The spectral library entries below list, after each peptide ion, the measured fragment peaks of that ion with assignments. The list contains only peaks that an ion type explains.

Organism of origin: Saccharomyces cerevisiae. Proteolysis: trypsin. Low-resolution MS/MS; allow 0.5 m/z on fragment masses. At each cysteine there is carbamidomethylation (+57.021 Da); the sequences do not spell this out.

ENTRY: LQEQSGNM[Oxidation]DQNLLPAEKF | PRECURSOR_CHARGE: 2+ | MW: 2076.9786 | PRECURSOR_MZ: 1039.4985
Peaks
242.19[4] (b2)
294.22[6] (y2)
371.23[4] (b3)
499.28[3] (b4)
568.31[3] (b5-H2O)
573.34[5] (y5-H2O)
586.32[8] (b5)
591.35[100] (y5)
592.35[35] (y5+i)
704.44[8] (y6)
918.96[3] (y16(2+))
931.57[3] (y8)
1041.55[4] (y9-H2O)
1174.66[3] (y10)
END
Match confidence: 0.99

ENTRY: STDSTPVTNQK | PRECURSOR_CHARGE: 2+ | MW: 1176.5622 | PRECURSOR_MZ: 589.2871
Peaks
286.14[6] (b3-H2O)
304.15[10] (b3)
373.17[10] (b4-H2O)
391.19[5] (b4)
464.24[8] (a5)
474.22[15] (b5-H2O)
490.30[14] (y4)
491.30[4] (y4+i)
571.32[13] (b6-H2O or y5-H2O)
580.32[11] (prec-H2O(2+))
686.42[100] (y6)
687.42[30] (y6+i)
787.47[13] (y7)
788.47[6] (y7+i)
874.50[14] (y8)
875.51[8] (y8+i)
989.53[12] (y9)
END
Match confidence: 0.99